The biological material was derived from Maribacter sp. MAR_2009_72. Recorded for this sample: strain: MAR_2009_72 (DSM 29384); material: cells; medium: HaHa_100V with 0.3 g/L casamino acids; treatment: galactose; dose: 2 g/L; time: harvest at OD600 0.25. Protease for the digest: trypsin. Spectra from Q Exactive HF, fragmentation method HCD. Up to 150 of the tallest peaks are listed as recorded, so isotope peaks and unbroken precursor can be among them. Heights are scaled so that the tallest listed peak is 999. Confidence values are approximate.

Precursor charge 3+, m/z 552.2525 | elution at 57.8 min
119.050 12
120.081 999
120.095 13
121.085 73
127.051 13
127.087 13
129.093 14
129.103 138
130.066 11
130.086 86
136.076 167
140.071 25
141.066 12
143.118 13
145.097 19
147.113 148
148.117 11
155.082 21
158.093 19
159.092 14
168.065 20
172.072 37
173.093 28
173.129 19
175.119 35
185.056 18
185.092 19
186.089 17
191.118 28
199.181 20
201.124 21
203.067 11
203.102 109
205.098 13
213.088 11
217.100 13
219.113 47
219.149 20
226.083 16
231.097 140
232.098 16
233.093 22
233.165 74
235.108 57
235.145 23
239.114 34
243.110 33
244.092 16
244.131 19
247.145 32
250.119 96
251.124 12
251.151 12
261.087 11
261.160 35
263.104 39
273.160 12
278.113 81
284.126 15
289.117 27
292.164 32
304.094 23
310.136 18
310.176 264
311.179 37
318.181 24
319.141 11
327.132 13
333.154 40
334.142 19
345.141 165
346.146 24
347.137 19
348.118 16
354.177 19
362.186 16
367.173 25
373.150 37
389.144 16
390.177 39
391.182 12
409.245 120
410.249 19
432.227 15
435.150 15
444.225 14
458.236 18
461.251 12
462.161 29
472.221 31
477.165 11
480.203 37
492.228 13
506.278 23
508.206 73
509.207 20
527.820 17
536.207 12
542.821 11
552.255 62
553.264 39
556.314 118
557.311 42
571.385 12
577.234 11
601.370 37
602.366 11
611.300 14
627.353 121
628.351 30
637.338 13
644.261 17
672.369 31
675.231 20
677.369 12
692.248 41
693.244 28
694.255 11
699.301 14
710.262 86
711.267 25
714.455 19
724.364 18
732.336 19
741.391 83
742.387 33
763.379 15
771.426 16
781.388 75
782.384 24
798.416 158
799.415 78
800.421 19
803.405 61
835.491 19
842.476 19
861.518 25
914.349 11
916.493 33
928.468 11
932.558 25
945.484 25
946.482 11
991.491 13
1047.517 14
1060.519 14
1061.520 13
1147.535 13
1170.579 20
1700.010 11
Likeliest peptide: TENYSDFGNAFVYK
Confidence: 0.99
PTMs: none; Elemental formula: C76H103N17O25; Mass error: +2.8 ppm; Share of listed intensity explained: 72%; Bond coverage: 12 of 13; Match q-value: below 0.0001; Order taken from the database: T1-E2
Peaks accounted for: immonium F = 120.081 | immonium F 13C = 121.085 | y1-H2O = 129.103 | y1-NH3 = 130.086 | immonium Y = 136.076 | y1 = 147.113 | y1 13C = 148.117 | int(NA-CO) = 158.093 | int(GN) = 172.072 | int(SD-H2O) = 185.056 | int(NA) = 186.089 | int(AF-CO) = 191.118 | int(SD) = 203.067 | a2 = 203.102 | int(FG) = 205.098 | b2-H2O = 213.088 | int(AF) = 219.113 | int(FV-CO) = 219.149 | int(EN-H2O) = 226.083 | b2 = 231.097 | b2 13C = 232.098 | int(DF-CO) = 235.108 | int(GNA) = 243.110 | int(EN) = 244.092 | int(FV) = 247.145 | int(NY-CO) = 250.119 | int(NY-CO) 13C = 251.124 | int(DF) = 263.104 | int(NY) = 278.113 | y2-H2O = 292.164 | y2 = 310.176 | y2 13C = 311.179 | int(AFV) = 318.181 | int(FGN) = 319.141 | b3-H2O = 327.132 | int(NAF) = 333.154 | b3 = 345.141 | b3 13C = 346.146 | int(FGNA) = 390.177 | int(FGNA) 13C = 391.182 | y3 = 409.245 | y3 13C = 410.249 | int(NAFV) = 432.227 | b4 = 508.206 | b4 13C = 509.207 | precursor(3+) = 552.255 | y4 = 556.314 | y5 = 627.353 | y5 13C = 628.351 | b6-H2O = 692.248 | b6 = 710.262 | b6 13C = 711.267 | y6-NH3 = 724.364 | y6 = 741.391 | y6 13C = 742.387 | y7-NH3 = 781.388 | y7-NH3 13C = 782.384 | y7 = 798.416 | y7 13C = 799.415 | y7 13C2 = 800.421 | b8 = 914.349 | y8 = 945.484 | y8 13C = 946.482 | y9 = 1060.519 | y9 13C = 1061.520 | y10 = 1147.535